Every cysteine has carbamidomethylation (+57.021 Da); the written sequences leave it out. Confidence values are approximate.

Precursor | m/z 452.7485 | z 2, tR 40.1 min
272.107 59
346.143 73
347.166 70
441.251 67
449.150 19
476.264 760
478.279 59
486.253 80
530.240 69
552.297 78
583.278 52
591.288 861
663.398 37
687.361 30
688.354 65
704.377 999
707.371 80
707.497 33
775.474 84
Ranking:
* SLLDGLMR: 0.99
Mods: none; Molecular formula: C38H69N11O12S; Calculated monoisotopic mass: 903.4848 Da; Mass error: -2.6 ppm; Share of listed intensity explained: 76%; Cleavages seen: 4 of 7; Order not fixed by the main ion series: S1-L2, L6-R8
Identified fragments:
272.107 59 ?
346.143 73 ?
347.166 70 ?
441.251 67 ?
449.150 19 ?
476.264 760 y4
478.279 59 ?
486.253 80 b5
530.240 69 ?
552.297 78 ?
583.278 52 ?
591.288 861 y5
663.398 37 ?
687.361 30 y6-NH3
688.354 65 ?
704.377 999 y6
707.371 80 ?
707.497 33 ?
775.474 84 ?

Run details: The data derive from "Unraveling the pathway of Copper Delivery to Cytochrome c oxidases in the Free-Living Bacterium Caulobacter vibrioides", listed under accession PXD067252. Species sampled: Caulobacter vibrioides NA1000. Sample conditions: strain: NA1000; material: whole cells. Digestion: trypsin. Instrument of acquisition: timsTOF Pro.